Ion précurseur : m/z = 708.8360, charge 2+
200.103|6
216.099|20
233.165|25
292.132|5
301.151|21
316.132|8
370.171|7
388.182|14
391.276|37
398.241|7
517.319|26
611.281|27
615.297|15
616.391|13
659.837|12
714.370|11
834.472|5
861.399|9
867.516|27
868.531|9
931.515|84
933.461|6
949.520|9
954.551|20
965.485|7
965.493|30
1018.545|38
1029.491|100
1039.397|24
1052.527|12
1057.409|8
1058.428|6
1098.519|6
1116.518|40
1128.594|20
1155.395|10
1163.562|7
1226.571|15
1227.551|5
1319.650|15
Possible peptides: {"TAQSPAM[+15.9949]VGS[+79.9663]PIR[+6.0201]": "near certain, 99%"}
Mods: oxidation on M7, phosphorylation on S10 and a heavy SILAC label on R13
Share of listed intensity explained: 68%
Taxon: Homo sapiens
Measured neutral mass: 1415.657 Da
Order not shown by the fragments: T1-Q3, P5-A6, G9-S10, P11-R13
What each peak is:
| m/z | ion |
|---|---|
| 1029.49 | y9 |
| 931.52 | y9-H3PO4 |
| 1116.52 | y10 |
| 1018.55 | y10-H3PO4 |
| 391.28 | y3 |
| 965.49 | y9-CH4SO |
| 517.32 | y5-H3PO4 |
| 301.15 | b3 |
| 216.10 | int. QS |
| 1226.57 | y11-H2O |
| 615.30 | y5 |
| 388.18 | b4 |
| 616.39 | y6-H3PO4 |
| 1052.53 | y10-CH4SO |
| 714.37 | y6 |
| 861.40 | y7 |
| 316.13 | int. PAM[+15.9949] |
| 370.17 | b4-H2O |
| 200.10 | int. AQ |
| 1098.52 | y10-H2O |
| 1227.55 | y11-NH3 |

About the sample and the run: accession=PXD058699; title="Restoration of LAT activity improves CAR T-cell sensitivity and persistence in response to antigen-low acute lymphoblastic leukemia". Species sampled: Homo sapiens. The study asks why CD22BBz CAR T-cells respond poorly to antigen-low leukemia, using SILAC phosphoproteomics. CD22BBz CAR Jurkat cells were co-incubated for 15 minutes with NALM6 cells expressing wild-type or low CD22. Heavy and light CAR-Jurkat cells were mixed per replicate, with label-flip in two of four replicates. Proteolysis: trypsin. What were the spectra measured on? Q Exactive HF-X. Charge deconvolution was applied to those fragments whose charge was readable.